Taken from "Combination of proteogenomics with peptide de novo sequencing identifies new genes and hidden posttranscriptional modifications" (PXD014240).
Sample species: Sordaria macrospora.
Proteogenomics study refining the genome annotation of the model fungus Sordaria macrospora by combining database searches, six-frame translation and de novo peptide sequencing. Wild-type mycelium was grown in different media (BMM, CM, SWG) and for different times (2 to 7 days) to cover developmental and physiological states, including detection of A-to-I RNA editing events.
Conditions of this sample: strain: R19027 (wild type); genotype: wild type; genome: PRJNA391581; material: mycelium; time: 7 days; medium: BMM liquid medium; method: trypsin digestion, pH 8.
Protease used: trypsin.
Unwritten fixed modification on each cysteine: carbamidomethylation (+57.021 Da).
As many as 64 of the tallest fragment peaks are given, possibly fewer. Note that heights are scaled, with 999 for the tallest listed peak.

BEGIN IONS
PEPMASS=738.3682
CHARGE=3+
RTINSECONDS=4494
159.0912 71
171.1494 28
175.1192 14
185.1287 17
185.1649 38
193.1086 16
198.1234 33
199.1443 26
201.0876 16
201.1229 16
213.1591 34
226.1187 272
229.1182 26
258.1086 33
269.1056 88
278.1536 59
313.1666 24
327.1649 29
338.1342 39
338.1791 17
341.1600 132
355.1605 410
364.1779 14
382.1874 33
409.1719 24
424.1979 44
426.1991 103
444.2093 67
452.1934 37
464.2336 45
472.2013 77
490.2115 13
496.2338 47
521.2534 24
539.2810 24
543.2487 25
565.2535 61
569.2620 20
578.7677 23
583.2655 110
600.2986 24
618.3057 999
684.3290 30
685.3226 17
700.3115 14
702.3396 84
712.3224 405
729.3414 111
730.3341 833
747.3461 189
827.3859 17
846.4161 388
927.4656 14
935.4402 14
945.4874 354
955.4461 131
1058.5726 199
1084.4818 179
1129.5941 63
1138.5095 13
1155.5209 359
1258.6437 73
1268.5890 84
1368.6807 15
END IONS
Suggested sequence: HMLNSFPQEALVVEPGWMK
Estimated confidence: firm, 99%
Mods: none | Elemental formula: C101H153N25O27S2 | Theoretical neutral mass: 2212.0809 Da | Precursor mass error: +0.8 ppm | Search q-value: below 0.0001 | Measured neutral mass: 2212.083 Da | Residues the ladder does not order: H1-M2, M18-K19
Ions assigned:
- imm W, 159.09
- internal VV-CO, 171.15
- internal AL, 185.13
- internal LV-CO, 185.16
- internal PQ-CO, 198.12
- internal VV, 199.14
- internal EA, 201.09
- internal VE-CO, 201.12
- internal LV, 213.16
- internal PQ, 226.12
- internal VE, 229.12
- internal QE, 258.11
- b(2), 269.11
- y(2), 278.15
- internal PGW, 341.16
- internal PQE, 355.16
- b(3)-H2O, 364.18
- b(3), 382.19
- internal PQEA, 426.20
- y(3), 464.23
- internal PGWM, 472.20
- b(4), 496.23
- y(4), 521.25
- internal PQEAL, 539.28
- b(5)-H2O, 565.25
- b(10)-H2O^2+, 569.26
- b(5), 583.27
- y(5), 618.31
- a(6), 702.34
- b(6)-H2O, 712.32
- y(6)-H2O, 729.34
- b(6), 730.33
- y(6), 747.35
- b(7), 827.39
- y(7), 846.42
- y(8)-H2O, 927.47
- y(8), 945.49
- b(8), 955.45
- y(9), 1058.57
- b(9), 1084.48
- y(10), 1129.59
- b(10)-NH3, 1138.51
- b(10), 1155.52
- y(11), 1258.64
- b(11), 1268.59
- y(12)-H2O, 1368.68